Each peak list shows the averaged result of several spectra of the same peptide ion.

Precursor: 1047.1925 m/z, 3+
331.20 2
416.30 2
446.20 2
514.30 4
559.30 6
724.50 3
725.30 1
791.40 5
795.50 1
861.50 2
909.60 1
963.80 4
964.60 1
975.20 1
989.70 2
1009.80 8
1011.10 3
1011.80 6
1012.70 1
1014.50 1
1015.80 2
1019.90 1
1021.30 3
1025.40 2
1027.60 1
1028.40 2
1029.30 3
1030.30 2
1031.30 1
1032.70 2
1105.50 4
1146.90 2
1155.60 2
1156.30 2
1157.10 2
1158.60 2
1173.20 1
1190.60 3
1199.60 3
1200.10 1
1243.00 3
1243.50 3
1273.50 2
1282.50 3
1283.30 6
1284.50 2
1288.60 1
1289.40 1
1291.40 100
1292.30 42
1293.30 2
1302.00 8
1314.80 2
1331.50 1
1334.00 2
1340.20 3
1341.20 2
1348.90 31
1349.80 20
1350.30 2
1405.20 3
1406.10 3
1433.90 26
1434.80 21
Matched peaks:
514.30: y5
724.50: y7 +PI
963.80: y17^2+
1155.60: y21^2+
1291.40: y24^2+ +PSS
1348.90: y25^2+ +D
1405.20: y26^2+ +L
1433.90: y27^2+ +G
331.20: b3 +IC[+57.0215]G
559.30: b5 +LD
1011.10: y18-H2O^2+
Shortlist:
1. IC[+57.0215]GLDPSSTLGIYFEVVNQHNAPIPQGGR (secure, 99%)
Formula: C138H215N39O43S
Order not shown by the fragments: I1-C2, P6-S8, T9-I12, Y13-A22, P23-I24, P25-R29

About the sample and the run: Organism of origin: Rattus norvegicus. Method used for fragmentation: CID. Fragment masses are of low resolution, good to about 0.5 m/z.